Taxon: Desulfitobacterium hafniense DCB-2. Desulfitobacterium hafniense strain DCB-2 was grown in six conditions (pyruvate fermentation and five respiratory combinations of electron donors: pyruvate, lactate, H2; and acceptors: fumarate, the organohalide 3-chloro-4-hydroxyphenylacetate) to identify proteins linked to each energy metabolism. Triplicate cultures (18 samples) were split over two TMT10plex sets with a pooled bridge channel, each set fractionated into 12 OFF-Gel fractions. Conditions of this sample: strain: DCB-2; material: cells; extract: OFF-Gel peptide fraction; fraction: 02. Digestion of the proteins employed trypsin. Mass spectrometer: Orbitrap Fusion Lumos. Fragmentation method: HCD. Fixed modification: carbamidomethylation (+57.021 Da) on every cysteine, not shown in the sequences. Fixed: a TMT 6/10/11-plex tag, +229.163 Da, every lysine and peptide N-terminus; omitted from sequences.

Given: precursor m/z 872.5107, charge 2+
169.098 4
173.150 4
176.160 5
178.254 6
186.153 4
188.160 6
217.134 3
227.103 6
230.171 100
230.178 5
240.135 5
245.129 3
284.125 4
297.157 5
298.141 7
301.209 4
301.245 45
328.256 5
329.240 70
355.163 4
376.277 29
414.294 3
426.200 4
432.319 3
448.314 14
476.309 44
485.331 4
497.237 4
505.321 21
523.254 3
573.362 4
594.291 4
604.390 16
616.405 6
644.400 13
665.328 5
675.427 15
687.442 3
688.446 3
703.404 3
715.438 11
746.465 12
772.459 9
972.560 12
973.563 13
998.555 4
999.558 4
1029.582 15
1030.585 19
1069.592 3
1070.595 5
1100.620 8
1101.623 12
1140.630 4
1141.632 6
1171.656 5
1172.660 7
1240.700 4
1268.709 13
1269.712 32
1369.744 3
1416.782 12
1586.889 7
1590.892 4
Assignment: VFPAAGPEAAVEK
Certainty: 0.99
Modified residues: only the fixed ones; Molecular formula: C75[13C]8H132N16[15N]2O22; Calculated mass: 1742.9973 Da; Explained intensity: 78%; Protein match: Peptidase M29 aminopeptidase II (Dhaf_2902, B8FYK2); Measured neutral mass: 1743.007 Da
Peak labels:
169.098 4 internal PA
173.150 4 ?
176.160 5 ?
178.254 6 ?
186.153 4 ?
188.160 6 ?
217.134 3 internal FP-CO
227.103 6 internal PE
230.171 100 tag ion
230.178 5 ?
240.135 5 internal PAA
245.129 3 internal FP
284.125 4 internal GPE
297.157 5 internal PAAG
298.141 7 internal PEA
301.209 4 ?
301.245 45 a1
328.256 5 ?
329.240 70 b1
355.163 4 internal AGPE
376.277 29 y1
414.294 3 ?
426.200 4 ?
432.319 3 ?
448.314 14 a2
476.309 44 b2
485.331 4 ?
497.237 4 ?
505.321 21 y2
523.254 3 internal PAAGPE
573.362 4 b3
594.291 4 ?
604.390 16 y3
616.405 6 a4
644.400 13 b4
665.328 5 ?
675.427 15 y4
687.442 3 a5
688.446 3 ?
703.404 3 ?
715.438 11 b5
746.465 12 y5
772.459 9 b6
972.560 12 y7
973.563 13 y7 iso1
998.555 4 b8
999.558 4 b8 iso1
1029.582 15 y8
1030.585 19 y8 iso1
1069.592 3 b9
1070.595 5 ?
1100.620 8 y9
1101.623 12 ?
1140.630 4 b10
1141.632 6 ?
1171.656 5 y10
1172.660 7 y10 iso1
1240.700 4 ?
1268.709 13 y11
1269.712 32 ?
1369.744 3 ?
1416.782 12 ?
1586.889 7 ?
1590.892 4 ?